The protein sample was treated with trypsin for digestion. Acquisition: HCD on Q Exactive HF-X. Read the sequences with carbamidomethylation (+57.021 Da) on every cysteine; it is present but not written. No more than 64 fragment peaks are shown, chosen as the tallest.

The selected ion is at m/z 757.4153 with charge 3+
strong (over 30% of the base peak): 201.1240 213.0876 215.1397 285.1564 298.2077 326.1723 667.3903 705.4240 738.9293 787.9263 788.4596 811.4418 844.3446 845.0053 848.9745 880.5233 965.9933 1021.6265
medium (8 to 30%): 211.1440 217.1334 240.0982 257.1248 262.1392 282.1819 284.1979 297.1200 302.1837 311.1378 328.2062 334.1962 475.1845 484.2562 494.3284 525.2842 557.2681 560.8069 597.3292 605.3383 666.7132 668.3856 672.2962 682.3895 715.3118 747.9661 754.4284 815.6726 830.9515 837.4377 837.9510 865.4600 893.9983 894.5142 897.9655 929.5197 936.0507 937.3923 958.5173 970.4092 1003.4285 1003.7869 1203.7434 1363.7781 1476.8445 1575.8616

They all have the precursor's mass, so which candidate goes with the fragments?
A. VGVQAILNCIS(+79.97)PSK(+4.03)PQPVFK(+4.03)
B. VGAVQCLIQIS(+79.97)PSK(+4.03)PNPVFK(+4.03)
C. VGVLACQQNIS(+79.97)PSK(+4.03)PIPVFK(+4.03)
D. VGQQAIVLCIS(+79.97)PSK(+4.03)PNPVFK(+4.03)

(D)
The matched b and y ions number 2 for A, 4 for B, 2 for C and 11 for D.

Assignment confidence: high
Marked peaks:
int. AIV 284.1979
b(3) 285.1564
y(2) 298.2077
b(5) 484.2562
y(4) 494.3284
b(6) 597.3292
y(12)-H3PO4++ 682.3895
y(6) 705.4240
y(13)-H3PO4++ 738.9293
y(13)++ 787.9263
y(14)-H3PO4++ 788.4596
y(14)++ 837.4377
y(15)-H3PO4++ 845.0053
y(16)-H3PO4++ 880.5233
y(15)++ 893.9983
y(16)++ 929.5197
y(9) 1021.6265
y(11)-H3PO4 1203.7434
y(12)-H3PO4 1363.7781
y(13)-H3PO4 1476.8445